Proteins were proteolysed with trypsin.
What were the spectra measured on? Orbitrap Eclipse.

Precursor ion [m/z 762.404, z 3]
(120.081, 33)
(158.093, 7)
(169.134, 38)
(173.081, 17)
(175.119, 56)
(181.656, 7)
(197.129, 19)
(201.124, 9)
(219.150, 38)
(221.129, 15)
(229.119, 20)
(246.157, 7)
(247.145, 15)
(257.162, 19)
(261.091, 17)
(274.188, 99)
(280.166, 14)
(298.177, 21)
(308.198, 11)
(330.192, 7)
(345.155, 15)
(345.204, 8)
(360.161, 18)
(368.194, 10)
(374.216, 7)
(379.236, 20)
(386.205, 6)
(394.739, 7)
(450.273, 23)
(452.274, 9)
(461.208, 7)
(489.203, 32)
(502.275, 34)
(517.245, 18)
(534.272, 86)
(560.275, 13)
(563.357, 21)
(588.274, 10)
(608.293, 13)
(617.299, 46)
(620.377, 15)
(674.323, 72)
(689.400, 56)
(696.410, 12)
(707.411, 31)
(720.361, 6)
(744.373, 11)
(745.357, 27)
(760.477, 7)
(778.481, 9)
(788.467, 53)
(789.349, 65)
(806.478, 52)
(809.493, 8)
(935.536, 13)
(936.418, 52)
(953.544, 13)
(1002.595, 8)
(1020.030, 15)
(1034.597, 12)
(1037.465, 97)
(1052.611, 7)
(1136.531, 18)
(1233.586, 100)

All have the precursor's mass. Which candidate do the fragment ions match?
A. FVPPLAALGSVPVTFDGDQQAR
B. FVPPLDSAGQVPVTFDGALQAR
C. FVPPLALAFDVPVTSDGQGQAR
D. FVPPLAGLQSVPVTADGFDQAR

Choose A, FVPPLAALGSVPVTFDGDQQAR. b and y ions matched in the spectrum: 17 for A, 5 for B, 6 for C and 5 for D.

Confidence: high
Labelled peaks: 120.081: imm(F); 158.093: y1-NH3; 169.134: int VP-CO; 175.119: y1; 197.129: int VP; 201.124: int VT; 219.150: a2; 246.157: y2; 247.145: b2; 280.166: int PVT-H2O; 298.177: int PVT; 308.198: int PPL; 374.216: y3; 379.236: int PPLA; 450.273: int PPLAA; 502.275: y4; 560.275: int PVTFD; 563.357: int PPLAAL; 608.293: y11-H2O^2; 617.299: y5; 674.323: y6; 696.410: b7; 789.349: y7; 809.493: b8; 935.536: b10-H2O; 936.418: y8; 953.544: b10; 1020.030: y20^2; 1034.597: b11-H2O; 1037.465: y9; 1052.611: b11; 1136.531: y10; 1233.586: y11